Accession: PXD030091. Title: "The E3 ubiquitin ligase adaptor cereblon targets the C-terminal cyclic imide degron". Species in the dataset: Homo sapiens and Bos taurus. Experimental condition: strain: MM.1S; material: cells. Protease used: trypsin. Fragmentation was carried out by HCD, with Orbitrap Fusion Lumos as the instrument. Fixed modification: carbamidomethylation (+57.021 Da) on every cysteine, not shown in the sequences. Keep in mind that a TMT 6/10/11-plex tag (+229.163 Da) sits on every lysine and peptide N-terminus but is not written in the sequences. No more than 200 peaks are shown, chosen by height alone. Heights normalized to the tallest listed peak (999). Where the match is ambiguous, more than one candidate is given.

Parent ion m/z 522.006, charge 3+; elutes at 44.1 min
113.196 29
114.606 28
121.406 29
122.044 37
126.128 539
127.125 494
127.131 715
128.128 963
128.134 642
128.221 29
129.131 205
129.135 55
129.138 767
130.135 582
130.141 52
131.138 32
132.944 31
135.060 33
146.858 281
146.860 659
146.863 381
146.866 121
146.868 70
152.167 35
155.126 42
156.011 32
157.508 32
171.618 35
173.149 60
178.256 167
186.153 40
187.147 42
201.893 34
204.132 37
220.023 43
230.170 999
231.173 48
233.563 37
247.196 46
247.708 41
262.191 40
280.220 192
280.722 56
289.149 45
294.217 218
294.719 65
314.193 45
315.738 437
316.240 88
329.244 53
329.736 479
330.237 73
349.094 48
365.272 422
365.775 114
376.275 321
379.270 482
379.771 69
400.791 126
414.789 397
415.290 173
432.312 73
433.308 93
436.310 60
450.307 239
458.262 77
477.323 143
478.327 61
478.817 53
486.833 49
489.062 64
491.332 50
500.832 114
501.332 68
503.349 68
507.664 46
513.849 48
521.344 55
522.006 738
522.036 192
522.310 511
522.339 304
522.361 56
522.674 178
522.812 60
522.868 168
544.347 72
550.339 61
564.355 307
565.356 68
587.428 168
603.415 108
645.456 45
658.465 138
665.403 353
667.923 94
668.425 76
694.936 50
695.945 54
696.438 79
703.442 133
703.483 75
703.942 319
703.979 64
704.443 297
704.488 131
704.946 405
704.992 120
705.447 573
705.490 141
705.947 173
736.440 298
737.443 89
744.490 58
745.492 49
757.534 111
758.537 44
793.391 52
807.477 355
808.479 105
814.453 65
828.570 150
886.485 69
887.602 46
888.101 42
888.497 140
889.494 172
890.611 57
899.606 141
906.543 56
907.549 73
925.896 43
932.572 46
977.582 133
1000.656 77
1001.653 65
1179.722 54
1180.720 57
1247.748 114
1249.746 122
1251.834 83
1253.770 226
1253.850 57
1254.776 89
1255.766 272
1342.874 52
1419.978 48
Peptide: KAVAATSTK
Confidence: 0.99
Chemical formula: C61[13C]12H129N14[15N]3O19
Matched intensity: 54%
Protein: SEC23-interacting protein (SEC23IP, Q9Y6Y8)
Position in protein: 715-723
Taxon: Homo sapiens
Residues whose order the peaks leave open: none
What each peak is:
126.128	reporter ion
127.125	reporter ion
127.131	reporter ion
128.128	reporter ion
128.134	reporter ion
129.131	reporter ion
129.135	reporter ion
129.138	reporter ion
130.135	reporter ion
130.141	reporter ion
131.138	reporter ion
230.170	cleaved tag
231.173	cleaved tag 13C
294.217	b1^2+
294.719	b1^2+ 13C
329.736	b2^2+
330.237	b2^2+ 13C
376.275	y1
379.270	b3^2+
379.771	b3^2+ 13C
414.789	b4^2+
415.290	b4^2+ 13C
450.307	b5^2+
477.323	y2
478.327	y2 13C
500.832	b6^2+
501.332	b6^2+ 13C
522.006	prec^3+
522.339	prec^3+ 13C
522.674	prec^3+ 13C2
544.347	b7^2+
564.355	y3
565.356	y3 13C
587.428	b1
658.465	b2
665.403	y4
736.440	y5
737.443	y5 13C
757.534	b3
758.537	b3 13C
807.477	y6
808.479	y6 13C
828.570	b4
899.606	b5
906.543	y7
977.582	y8
1000.656	b6
1001.653	b6 13C